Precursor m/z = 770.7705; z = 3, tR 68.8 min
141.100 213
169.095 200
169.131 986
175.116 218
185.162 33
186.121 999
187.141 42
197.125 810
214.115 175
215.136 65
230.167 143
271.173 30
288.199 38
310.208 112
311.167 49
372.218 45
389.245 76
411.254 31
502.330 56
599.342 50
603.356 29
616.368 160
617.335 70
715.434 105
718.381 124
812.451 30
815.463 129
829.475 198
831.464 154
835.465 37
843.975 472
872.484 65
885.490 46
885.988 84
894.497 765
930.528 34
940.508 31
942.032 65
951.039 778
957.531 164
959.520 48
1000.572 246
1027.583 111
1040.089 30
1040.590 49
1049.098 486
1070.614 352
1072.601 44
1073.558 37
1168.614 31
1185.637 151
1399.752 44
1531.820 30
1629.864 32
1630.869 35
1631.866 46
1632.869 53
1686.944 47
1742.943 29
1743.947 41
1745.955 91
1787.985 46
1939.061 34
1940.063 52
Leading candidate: NVPVITGSK(+229.16)DLQNVNITLR (99%)
Mods: a TMT 6/10/11-plex tag on K9; Molecular formula: C98[13C]4H177N28[15N]O31; Source protein: Prohibitin 1 (Phb1, P67778); Residues: 75-93; Measured neutral mass: 2309.290 Da; Order not shown by the fragments: N1-V2, S8-K9
Matched peaks:
ion	m/z
int(VP-CO)	169.131
y1	175.116
a2	186.121
int(IT-CO)	187.141
int(VP)	197.125
b2	214.115
int(IT)	215.136
tag ion	230.167
y2-NH3	271.173
y2	288.199
int(PVI)	310.208
b3	311.167
y3-NH3	372.218
y3	389.245
int(PVIT)	411.254
y4	502.330
y5-NH3	599.342
int(TGSK(+229.16))	603.356
y5	616.368
int(GSK(+229.16)D)	617.335
y6	715.434
y7-NH3	812.451
y12^2	815.463
y7	829.475
y13-NH3^2	835.465
y13^2	843.975
y14-H2O^2	885.490
y14-NH3^2	885.988
y14^2	894.497
y8-NH3	940.508
y15-H2O^2	942.032
y15^2	951.039
y8	957.531
y16^2	1000.572
y17-H2O^2	1040.089
y17-NH3^2	1040.590
y17^2	1049.098
y9	1070.614
y10-NH3	1168.614
y10	1185.637
y13	1686.944
y14	1787.985

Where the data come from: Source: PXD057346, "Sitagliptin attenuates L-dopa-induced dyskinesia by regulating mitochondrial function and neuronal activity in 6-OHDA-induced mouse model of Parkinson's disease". The sample is from Mus musculus. Experimental condition: run type: fraction series; material: striatum; mixed conditions: vehicle + L-dopa and sitagliptin + L-dopa; fraction: fraction 07. Cleaved with trypsin. MS/MS on Orbitrap Exploris 240, fragmentation by HCD.